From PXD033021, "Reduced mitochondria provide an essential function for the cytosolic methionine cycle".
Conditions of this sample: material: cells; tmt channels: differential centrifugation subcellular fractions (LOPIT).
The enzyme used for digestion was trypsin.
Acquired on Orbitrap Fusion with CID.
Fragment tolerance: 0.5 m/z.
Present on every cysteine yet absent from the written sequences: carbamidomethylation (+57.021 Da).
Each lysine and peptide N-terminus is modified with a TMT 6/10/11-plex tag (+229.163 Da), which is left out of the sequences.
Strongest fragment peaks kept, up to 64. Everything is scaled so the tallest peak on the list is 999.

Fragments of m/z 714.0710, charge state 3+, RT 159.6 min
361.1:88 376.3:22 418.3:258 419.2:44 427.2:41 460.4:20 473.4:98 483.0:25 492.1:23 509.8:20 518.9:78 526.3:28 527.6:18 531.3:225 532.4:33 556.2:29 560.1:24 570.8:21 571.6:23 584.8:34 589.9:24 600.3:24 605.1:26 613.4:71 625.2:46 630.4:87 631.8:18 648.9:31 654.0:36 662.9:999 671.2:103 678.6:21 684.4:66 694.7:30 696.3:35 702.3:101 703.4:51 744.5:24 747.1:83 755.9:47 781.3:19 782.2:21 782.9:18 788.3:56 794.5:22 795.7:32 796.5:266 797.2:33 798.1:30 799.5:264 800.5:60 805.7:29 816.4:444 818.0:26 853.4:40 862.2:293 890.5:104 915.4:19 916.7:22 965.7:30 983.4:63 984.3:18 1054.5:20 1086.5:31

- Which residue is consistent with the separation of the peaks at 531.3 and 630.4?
  A gap of 99.1 fits valine (V), residue mass 99.1.

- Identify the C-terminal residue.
  R = arginine.

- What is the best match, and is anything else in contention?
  {"VLEIDPSAGNVVSVLGWR": "99%"}

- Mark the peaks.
  m/z 662.9: b11++
m/z 816.4: y7
m/z 862.2: b15++
m/z 796.5: b14-H2O++
m/z 799.5: b5
m/z 418.3: y3
m/z 531.3: y4
m/z 890.5: b16++
m/z 671.2: y13++
m/z 361.1: y2
m/z 630.4: y5
m/z 747.1: b13-H2O++
m/z 684.4: b4
m/z 800.5: b5 isotope
m/z 755.9: b13++
m/z 419.2: y3 isotope
m/z 532.4: y4 isotope
m/z 1086.5: y10
m/z 1054.5: b8

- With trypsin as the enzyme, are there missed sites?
  None were missed.

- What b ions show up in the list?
  b4, b5, b8, b11, b13, b15 and b16.